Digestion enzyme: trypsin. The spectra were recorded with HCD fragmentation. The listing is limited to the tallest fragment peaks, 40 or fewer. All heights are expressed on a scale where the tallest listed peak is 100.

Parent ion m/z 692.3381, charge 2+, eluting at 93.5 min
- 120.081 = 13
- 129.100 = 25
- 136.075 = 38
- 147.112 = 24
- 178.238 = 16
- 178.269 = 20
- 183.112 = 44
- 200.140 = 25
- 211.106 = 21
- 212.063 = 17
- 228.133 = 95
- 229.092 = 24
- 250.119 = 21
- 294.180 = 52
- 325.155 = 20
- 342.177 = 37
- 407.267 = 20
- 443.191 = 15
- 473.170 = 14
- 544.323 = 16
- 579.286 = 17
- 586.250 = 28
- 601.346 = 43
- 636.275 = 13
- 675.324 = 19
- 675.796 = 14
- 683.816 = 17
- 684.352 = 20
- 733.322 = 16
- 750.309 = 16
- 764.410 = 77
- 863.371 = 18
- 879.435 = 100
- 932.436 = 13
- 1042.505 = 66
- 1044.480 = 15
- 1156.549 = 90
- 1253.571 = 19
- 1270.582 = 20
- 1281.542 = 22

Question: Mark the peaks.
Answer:
120.081	immonium F
129.100	y1-18
136.075	immonium Y
147.112	y1
200.140	a2
211.106	b2-17
228.133	b2
229.092	int NN
294.180	y2
325.155	b3-17
342.177	b3
407.267	y3
544.323	y4
601.346	y5
683.816	precursor-17^2+
764.410	y6
879.435	y7
1042.505	y8
1156.549	y9
1253.571	y10-17
1270.582	y10

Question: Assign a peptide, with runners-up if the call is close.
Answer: LNNYDYGHLFK
Estimated confidence: 99%
Other contenders: -

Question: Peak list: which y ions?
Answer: y1, y2, y3, y4, y5, y6, y7, y8, y9 and y10.

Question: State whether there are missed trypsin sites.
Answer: No, none.

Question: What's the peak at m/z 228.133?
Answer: The ion observed at m/z 228.133 is b2. It represents the first 2 residues (LN), charge 1+.